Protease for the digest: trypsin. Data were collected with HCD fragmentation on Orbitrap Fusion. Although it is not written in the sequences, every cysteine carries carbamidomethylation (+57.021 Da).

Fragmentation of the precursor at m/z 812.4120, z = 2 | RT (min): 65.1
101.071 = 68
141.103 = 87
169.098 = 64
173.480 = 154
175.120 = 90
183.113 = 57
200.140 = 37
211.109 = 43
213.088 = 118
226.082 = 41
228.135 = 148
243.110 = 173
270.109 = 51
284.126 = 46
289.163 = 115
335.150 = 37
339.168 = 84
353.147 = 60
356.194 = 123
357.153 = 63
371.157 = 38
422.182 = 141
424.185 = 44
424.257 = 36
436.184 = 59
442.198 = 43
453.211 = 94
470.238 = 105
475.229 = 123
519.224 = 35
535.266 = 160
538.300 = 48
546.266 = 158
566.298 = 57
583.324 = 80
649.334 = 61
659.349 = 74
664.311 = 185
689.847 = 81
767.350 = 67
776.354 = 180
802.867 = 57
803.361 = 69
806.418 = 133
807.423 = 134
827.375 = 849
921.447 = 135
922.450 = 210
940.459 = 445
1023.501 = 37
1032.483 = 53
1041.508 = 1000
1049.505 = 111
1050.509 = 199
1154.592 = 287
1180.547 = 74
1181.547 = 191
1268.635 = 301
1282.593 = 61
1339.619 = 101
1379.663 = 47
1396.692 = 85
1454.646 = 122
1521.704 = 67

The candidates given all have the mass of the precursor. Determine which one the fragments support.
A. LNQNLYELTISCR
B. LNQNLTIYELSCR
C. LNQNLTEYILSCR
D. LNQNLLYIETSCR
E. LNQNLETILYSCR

LNQNLTIYELSCR, candidate B.

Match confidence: 99%
Peak identities: y8 (1041.51) | y6 (827.38) | y7 (940.46) | y10 (1268.64) | y9 (1154.59) | y7-H2O (922.45) | y5 (664.31) | internal NQ (243.11) | y4 (535.27) | b2 (228.14) | y3 (422.18) | b3 (356.19) | b4 (470.24) | b4-NH3 (453.21) | y1 (175.12) | y11 (1396.69) | b3-NH3 (339.17) | y11-H2O^2 (689.85) | b5 (583.32) | immonium Q (101.07) | internal NQN (357.15) | b5-NH3 (566.30) | y11-NH3 (1379.66) | b2-NH3 (211.11) | y8-H2O (1023.50) | a2 (200.14) | y2 (335.15)
Apparently also in the isolation window: APDGTMQDFLAGENR, charge 2, m/z 811.37; its peaks: b2 (169.10) | b3 (284.13) | y2 (289.16) | b5 (442.20) | y4 (475.23) | y5 (546.27) | y6 (659.35) | y7 (806.42) | y8 (921.45) | y9 (1049.51) | y10 (1180.55)